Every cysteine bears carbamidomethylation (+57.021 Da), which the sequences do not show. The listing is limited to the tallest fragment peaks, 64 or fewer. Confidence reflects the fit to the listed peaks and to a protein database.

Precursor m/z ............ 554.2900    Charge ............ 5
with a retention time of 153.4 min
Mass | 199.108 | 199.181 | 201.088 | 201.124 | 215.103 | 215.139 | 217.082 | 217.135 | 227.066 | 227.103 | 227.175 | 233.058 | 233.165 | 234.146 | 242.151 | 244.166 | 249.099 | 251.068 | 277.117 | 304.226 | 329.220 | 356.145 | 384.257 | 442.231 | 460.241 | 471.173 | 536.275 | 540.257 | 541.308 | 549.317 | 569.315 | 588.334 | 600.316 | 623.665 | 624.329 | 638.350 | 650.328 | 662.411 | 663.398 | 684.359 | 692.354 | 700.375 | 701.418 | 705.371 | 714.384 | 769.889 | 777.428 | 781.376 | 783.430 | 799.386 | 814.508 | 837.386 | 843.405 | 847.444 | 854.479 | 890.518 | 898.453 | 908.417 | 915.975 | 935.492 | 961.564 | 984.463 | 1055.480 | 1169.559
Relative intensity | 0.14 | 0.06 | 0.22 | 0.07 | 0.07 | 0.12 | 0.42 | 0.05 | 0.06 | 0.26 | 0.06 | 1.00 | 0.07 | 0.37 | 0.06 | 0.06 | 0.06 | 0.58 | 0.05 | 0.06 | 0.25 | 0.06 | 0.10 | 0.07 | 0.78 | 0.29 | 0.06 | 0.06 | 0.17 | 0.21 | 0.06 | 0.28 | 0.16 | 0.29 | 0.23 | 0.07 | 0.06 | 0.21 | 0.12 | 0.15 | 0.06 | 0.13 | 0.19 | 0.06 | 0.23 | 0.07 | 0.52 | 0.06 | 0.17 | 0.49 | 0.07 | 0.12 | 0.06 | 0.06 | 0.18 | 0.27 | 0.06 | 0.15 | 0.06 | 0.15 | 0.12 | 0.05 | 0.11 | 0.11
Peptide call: KSLPEEDVAEIQHAEEFLIKPESK as its M+1 isotope
Probability: 50%
Next best: KSLPEEDVAEIQ[+0.9840]HAEEFLIKPESK, 40%
A deamidated peptide is hard to tell from a heavier isotope of the unmodified one.
Protein's organism: Homo sapiens
Precursor neutral mass: 2766.414 Da (M+1 peak)
Fragment matches, taking the likeliest candidate: 460.241: y4; 799.386: b7; 234.146: y2; 623.665: y16+++; 471.173: int PEED; 588.334: y5; 329.220: b3; 714.384: y12++; 701.418: y6; 684.359: b6; 199.108: b2-NH3; 961.564: y8; 442.231: y4-H2O; 814.508: y7; 769.889: y13-NH3++; 356.145: int PEE; 781.376: b7-H2O; 898.453: b8; 705.371: y12-H2O++

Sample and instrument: The sample was prepared from Homo sapiens. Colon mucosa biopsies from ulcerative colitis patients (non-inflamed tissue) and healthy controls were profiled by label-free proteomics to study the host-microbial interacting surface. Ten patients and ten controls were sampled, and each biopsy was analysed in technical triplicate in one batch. enzyme=trypsin. The data were collected using HCD fragmentation.